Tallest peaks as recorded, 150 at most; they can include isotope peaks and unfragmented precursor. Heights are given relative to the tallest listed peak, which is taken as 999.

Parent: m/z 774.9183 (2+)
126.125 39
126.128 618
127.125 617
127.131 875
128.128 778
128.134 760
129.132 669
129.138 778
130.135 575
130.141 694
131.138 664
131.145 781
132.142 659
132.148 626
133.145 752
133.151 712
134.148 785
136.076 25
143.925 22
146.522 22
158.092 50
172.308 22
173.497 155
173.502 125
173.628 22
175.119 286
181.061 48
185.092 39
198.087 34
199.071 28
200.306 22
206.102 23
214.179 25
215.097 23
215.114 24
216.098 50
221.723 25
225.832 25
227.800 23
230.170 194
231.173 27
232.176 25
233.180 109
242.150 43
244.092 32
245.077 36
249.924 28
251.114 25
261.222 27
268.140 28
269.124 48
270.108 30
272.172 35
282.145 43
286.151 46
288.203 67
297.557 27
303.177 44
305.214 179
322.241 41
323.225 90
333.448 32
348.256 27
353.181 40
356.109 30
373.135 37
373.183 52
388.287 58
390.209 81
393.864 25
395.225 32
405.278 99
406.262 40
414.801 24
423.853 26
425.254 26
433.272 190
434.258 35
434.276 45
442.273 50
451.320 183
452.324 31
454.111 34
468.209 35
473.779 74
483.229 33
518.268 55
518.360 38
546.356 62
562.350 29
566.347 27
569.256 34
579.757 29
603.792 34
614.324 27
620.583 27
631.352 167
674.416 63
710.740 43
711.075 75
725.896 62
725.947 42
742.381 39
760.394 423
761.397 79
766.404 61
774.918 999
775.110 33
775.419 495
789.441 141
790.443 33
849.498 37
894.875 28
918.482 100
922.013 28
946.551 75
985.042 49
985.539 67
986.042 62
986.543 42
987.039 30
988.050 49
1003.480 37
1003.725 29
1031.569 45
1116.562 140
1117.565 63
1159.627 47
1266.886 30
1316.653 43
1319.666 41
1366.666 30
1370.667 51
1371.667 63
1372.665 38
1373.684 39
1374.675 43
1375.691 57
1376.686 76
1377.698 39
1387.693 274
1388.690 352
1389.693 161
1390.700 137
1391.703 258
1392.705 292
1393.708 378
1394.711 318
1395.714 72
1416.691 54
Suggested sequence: [TMTpro]-QLQDELQSQR
P(correct): 0.99
PTMs: a TMTpro tag on the N-terminus
Elemental formula: C58[13C]7H110N18[15N]2O23
Error: -0.5 ppm
Matched intensity: 71%
Cleavages seen: 9 of 9
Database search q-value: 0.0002
Protein match: Ankycorbin (Rai14, Q5U312)
Location: 453-462
Species: Rattus norvegicus
Neutral mass: 1547.822 Da
Ion assignments: precursor^2 at 774.918, reporter at 127.131, reporter at 134.148, reporter at 131.145, reporter at 128.128, reporter at 129.138, reporter at 128.134, reporter at 133.145, reporter at 133.151, reporter at 130.141, reporter at 129.132, reporter at 131.138, reporter at 132.142, reporter at 132.148, reporter at 126.128, reporter at 127.125, reporter at 130.135, precursor^2 iso1 at 775.419, y(6) at 760.394, y(1) at 175.119, b(1) at 433.272, intact tag at 305.214, y(5) at 631.352, b(4) at 789.441, y(9) at 1116.562, b(5) at 918.482, a(1) at 405.278, y(3) at 390.209, y(6) iso1 at 761.397, y(9) iso1 at 1117.565, b(3) at 674.416, b(2) at 546.356, precursor-NH3^2 at 766.404, y(4) at 518.268, y(3)-NH3 at 373.183, y(1)-NH3 at 158.092, b(7) at 1159.627, y(2)-NH3 at 286.151, b(1) iso1 at 434.276, b(6) at 1031.569, y(2) at 303.177, y(6)-H2O at 742.381, reporter at 126.125, a(2) at 518.360, QDE internal at 373.135, y(8) at 1003.480, b(4) iso1 at 790.443, y(5)-NH3 at 614.324

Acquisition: The analysed material came from Rattus norvegicus. The protease here was trypsin. Tandem mass spectra were obtained on Orbitrap Fusion by means of HCD fragmentation.